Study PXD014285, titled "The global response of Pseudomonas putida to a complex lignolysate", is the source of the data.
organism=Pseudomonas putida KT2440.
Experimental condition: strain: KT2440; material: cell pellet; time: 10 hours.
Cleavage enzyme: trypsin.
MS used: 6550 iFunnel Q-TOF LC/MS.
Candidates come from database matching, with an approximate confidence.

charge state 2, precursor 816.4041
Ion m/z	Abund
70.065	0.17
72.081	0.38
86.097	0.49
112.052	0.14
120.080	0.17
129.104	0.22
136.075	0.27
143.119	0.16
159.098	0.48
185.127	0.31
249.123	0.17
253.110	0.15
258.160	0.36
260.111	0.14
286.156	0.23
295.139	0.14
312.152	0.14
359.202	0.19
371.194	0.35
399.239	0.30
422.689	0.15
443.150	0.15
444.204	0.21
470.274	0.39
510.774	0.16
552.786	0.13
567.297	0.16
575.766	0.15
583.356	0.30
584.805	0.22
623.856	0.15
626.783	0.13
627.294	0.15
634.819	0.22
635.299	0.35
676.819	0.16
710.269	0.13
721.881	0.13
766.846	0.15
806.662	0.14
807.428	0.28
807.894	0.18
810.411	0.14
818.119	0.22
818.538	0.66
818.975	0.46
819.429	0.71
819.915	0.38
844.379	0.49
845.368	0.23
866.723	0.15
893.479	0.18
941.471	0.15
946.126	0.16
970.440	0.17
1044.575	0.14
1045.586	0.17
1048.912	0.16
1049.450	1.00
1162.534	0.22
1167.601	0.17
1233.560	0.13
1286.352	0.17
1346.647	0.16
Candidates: {"WVLALPEFSDDPSR": "90%"}
PTMs: none | Elemental formula: C75H110N18O23 | Bonds covered: 5 of 13 | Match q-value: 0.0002 | Organism: Pseudomonas putida
Fragment assignments: imm(P) = 70.065 | imm(V) = 72.081 | imm(L/I) = 86.097 | imm(F) = 120.080 | a2+ = 258.160 | b2+ = 286.156 | y3+ = 359.202 | b3+ = 399.239 | b4+ = 470.274 | b5+ = 583.356 | parent-NH3++ = 807.894 | y9+ = 1049.450 | y10+ = 1162.534 | y11+ = 1233.560 | y12+ = 1346.647